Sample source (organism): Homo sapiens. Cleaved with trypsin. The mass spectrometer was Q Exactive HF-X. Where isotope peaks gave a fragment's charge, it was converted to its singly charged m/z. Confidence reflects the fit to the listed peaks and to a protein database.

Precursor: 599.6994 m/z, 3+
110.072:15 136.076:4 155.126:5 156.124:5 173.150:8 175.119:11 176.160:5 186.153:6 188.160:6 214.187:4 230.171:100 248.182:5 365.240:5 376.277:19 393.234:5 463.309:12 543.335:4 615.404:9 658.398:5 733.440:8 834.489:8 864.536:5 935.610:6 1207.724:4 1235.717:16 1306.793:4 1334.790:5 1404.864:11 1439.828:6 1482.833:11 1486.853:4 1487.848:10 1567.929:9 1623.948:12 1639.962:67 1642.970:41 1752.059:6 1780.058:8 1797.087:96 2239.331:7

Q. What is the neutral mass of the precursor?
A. The expression (m/z − 1.00728) × 3 evaluates to 1796.076 Da.

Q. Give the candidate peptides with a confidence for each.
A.
  [+229.1629]-YGGK[+229.1629]VTGNVSK[+229.1629], secure

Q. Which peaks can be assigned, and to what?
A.
m/z 230.171: intact tag
m/z 1797.087: parent
m/z 376.277: y1
m/z 1235.717: b8
m/z 463.309: y2
m/z 1404.864: y10
m/z 733.440: y5
m/z 834.489: y6
m/z 393.234: b1
m/z 864.536: b4
m/z 1334.790: b9
m/z 365.240: a1
m/z 1306.793: a9
m/z 136.076: immonium Y
m/z 1207.724: a8

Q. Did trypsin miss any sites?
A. Cleavage did not occur after K4; the total is 1.